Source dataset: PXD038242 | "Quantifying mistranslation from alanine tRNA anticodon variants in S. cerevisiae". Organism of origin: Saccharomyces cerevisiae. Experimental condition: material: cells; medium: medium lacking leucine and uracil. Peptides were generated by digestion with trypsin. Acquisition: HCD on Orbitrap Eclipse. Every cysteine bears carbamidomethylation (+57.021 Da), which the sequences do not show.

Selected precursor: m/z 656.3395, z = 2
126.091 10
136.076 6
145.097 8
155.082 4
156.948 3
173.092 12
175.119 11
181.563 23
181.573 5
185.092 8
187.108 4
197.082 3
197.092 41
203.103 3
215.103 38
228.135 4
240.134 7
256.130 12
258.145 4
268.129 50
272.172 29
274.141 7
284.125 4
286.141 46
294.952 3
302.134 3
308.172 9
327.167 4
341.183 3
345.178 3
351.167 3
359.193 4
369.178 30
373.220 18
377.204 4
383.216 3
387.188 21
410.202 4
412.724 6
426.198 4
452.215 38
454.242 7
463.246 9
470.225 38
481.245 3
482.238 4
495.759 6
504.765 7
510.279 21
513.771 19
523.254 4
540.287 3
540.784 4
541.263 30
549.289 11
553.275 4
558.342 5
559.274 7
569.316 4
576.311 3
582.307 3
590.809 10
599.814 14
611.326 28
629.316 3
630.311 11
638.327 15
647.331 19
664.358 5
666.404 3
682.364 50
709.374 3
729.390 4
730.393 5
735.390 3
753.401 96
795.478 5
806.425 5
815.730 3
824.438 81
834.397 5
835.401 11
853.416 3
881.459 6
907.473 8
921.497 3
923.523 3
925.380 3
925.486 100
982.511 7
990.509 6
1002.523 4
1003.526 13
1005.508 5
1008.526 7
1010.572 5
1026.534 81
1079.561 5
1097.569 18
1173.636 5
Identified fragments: no ion series assigned
Rank 1: no confident match